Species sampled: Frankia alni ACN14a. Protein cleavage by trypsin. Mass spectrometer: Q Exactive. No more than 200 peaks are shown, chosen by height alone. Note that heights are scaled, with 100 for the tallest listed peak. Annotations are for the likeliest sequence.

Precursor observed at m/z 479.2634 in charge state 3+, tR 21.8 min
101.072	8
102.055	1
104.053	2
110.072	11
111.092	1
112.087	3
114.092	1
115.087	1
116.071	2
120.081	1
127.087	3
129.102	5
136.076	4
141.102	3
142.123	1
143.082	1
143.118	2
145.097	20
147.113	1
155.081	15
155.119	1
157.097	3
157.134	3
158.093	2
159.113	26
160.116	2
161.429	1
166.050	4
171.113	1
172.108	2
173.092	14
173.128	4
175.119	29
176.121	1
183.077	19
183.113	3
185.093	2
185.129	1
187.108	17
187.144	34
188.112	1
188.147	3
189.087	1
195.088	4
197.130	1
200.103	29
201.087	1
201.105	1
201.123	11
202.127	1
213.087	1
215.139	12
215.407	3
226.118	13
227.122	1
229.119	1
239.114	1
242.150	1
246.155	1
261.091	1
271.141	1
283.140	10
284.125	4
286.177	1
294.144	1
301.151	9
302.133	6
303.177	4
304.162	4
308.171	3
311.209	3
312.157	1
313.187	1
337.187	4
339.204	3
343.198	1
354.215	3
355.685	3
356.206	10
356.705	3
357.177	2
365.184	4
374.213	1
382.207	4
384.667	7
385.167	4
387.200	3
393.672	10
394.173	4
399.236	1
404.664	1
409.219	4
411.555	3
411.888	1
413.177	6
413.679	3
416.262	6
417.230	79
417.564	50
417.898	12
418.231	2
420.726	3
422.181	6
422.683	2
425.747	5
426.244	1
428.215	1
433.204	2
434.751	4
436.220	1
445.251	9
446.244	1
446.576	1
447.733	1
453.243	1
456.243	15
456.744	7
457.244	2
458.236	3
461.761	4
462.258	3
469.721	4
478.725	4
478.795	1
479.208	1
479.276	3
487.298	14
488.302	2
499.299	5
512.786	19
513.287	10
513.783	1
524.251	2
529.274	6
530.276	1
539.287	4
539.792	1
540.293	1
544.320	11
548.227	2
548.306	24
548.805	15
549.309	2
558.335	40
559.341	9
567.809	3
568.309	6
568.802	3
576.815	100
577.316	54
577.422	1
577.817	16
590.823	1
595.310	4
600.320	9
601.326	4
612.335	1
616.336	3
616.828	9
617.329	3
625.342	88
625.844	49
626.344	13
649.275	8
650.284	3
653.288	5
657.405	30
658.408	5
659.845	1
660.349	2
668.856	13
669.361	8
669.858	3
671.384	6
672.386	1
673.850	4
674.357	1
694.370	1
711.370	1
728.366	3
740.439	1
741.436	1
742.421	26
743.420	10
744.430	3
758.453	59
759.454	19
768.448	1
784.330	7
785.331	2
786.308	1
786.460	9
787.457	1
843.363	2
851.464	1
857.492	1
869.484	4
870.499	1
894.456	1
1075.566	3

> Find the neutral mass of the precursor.
1434.768 Da = 3 × (m/z − 1.00728).

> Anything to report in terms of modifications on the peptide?
The answer is no.

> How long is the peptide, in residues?
Length: 14 residues.

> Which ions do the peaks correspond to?
m/z 175.119: y1 +R
m/z 612.335: y5
m/z 356.206: y6(2+) +V
m/z 420.726: y7(2+) +E
m/z 456.243: y8(2+) +A
m/z 512.786: y9(2+) +L
m/z 548.306: y10(2+) +A
m/z 576.815: y11(2+) +G
m/z 625.342: y12(2+) +P
m/z 417.230: y12(3+)
m/z 668.856: y13(2+) +S
m/z 446.244: y13(3+)
m/z 187.108: b2 +VS
m/z 158.093: y1-NH3
m/z 595.310: y5-NH3
m/z 694.370: y6-NH3
m/z 894.456: y8-NH3
m/z 447.733: y8-NH3(2+)
m/z 567.809: y11-H2O(2+)
m/z 616.336: y12-H2O(2+)
m/z 616.828: y12-NH3(2+)
m/z 660.349: y13-NH3(2+)
m/z 159.113: a2
m/z 226.118: int PGA
m/z 242.150: int GAL
m/z 313.187: int GALA
m/z 339.204: int PGAL
m/z 357.177: int AEVG
m/z 539.287: int PGALAE
m/z 102.055: imm E
m/z 110.072: imm H
m/z 112.087: imm R-NH3
m/z 160.116: a2+i
m/z 176.121: y1+i
m/z 188.112: b2+i
m/z 227.122: int PGA+i
m/z 356.705: y6(2+)+i
m/z 417.564: y12(3+)+i
m/z 417.898: y12(3+)+2i
m/z 418.231: y12(3+)+3i
m/z 446.576: y13(3+)+i
m/z 456.744: y8(2+)+i
m/z 457.244: y8(2+)+2i
m/z 513.287: y9(2+)+i
m/z 540.293: int PGALAE+i
m/z 548.805: y10(2+)+i
m/z 549.309: y10(2+)+2i
m/z 577.316: y11(2+)+i
m/z 577.817: y11(2+)+2i
m/z 617.329: y12-NH3(2+)+i
m/z 625.844: y12(2+)+i
m/z 626.344: y12(2+)+2i
m/z 669.361: y13(2+)+i
m/z 669.858: y13(2+)+2i

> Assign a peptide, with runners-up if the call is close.
VSPGALAEVGSHRR - secure
Likely co-fragmented peptide: TAMEDYAR, charge 2, m/z 478.71; its peaks: b2 173.092, y2 246.155, y3 409.219, y4 524.251, y5 653.288, y6 784.330